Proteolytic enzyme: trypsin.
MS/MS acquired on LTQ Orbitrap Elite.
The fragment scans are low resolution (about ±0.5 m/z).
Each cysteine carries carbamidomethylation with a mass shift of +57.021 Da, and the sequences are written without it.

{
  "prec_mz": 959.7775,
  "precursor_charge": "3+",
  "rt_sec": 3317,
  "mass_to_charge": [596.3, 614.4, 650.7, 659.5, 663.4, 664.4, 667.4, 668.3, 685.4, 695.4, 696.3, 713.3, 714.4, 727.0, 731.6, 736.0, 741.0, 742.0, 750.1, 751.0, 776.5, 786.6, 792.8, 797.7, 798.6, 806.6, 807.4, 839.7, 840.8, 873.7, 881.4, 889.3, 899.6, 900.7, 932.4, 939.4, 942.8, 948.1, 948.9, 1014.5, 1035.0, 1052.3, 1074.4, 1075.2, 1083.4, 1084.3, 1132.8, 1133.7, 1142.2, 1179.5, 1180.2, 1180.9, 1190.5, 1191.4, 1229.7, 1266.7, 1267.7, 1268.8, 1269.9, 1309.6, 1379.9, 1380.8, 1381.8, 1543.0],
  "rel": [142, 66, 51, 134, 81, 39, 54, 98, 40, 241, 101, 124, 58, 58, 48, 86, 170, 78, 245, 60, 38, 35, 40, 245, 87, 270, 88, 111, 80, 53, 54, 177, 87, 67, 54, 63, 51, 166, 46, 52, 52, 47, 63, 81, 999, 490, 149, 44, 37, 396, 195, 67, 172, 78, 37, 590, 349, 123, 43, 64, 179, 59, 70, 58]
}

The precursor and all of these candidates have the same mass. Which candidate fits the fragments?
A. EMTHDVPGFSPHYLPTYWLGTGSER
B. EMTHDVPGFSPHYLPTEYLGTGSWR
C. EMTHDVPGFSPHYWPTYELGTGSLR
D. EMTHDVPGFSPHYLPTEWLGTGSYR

EMTHDVPGFSPHYLPTEYLGTGSWR, choice B.

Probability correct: 0.99
Matched peaks: y(6) 663.4 | y(7) +L 776.5 | y(8) +Y 939.4 | y(11) +PTE 1266.7 | y(12) +L 1379.9 | y(15)++ +PHY 889.3 | y(16)++ +S 932.4 | y(19)++ +PGF 1083.4 | y(20)++ +V 1132.8 | y(21)++ +D 1190.5 | b(5) 614.4 | b(6) +V 713.3 | b(9) +PGF 1014.5 | b(12)++ +SPH 668.3 | b(13)++ +Y 750.1 | b(14)++ +L 806.6 | b(5)-H2O 596.3 | b(6)-H2O 695.4 | b(12)-H2O++ 659.5 | b(13)-H2O++ 741.0 | b(14)-H2O++ 797.7 | y(6) iso1 664.4 | b(6)-H2O iso1 696.3 | b(6) iso1 714.4 | y(11) iso1 1267.7 | y(12) iso1 1380.8